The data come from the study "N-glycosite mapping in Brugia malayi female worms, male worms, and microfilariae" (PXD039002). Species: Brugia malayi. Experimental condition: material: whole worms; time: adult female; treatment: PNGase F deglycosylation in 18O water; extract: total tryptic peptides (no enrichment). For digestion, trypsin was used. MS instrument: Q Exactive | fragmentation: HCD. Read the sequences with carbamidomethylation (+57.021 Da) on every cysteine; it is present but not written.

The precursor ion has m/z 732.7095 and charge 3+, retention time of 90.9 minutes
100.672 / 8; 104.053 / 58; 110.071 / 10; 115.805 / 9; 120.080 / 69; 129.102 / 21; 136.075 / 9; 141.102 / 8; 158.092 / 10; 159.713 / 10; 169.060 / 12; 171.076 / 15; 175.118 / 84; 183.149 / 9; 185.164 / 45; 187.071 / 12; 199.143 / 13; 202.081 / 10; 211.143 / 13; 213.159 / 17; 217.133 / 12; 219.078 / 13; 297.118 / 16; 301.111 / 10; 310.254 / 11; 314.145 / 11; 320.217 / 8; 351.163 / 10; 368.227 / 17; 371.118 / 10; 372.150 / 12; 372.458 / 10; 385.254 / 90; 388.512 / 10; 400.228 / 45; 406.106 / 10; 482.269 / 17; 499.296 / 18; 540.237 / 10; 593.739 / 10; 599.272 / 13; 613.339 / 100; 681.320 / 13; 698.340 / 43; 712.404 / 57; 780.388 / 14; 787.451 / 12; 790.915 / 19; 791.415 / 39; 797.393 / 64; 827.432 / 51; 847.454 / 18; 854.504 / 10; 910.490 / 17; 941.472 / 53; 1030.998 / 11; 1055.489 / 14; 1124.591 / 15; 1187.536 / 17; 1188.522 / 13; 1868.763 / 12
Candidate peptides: {"VGENAQVVIVDMNDVNNPLR": "very high"}
PTMs: none | Elemental formula: C92H154N28O32S | Backbone bonds with an ion: 12 of 19 | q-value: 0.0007 | From protein: Clathrin heavy chain (bma-chc-1, A0A0H5SLM6) | Location: 44-63 | Observed mass: 2195.107 Da | Order taken from the database: V1-Q6, V8-I9, P18-L19
Identified fragments: 104.053 = imm(M) | 129.102 = a2+ | 158.092 = y1-NH3+ | 169.060 = int GE-H2O | 175.118 = y1+ | 183.149 = int PL-CO | 185.164 = int VI-CO | 187.071 = int GE | 199.143 = int VV | 211.143 = int PL | 213.159 = int VI | 301.111 = int GEN | 314.145 = int NAQ | 368.227 = y3-NH3+ | 372.150 = int GENA | 385.254 = y3+ | 482.269 = y4-NH3+ | 499.296 = y4+ | 599.272 = b6+ | 613.339 = y5+ | 681.320 = b7-NH3+ | 698.340 = b7+ | 712.404 = y6+ | 780.388 = b8-NH3+ | 827.432 = y7+ | 910.490 = b9+ | 941.472 = y8+ | 1055.489 = y9-NH3+ | 1124.591 = b11+ | 1187.536 = y10+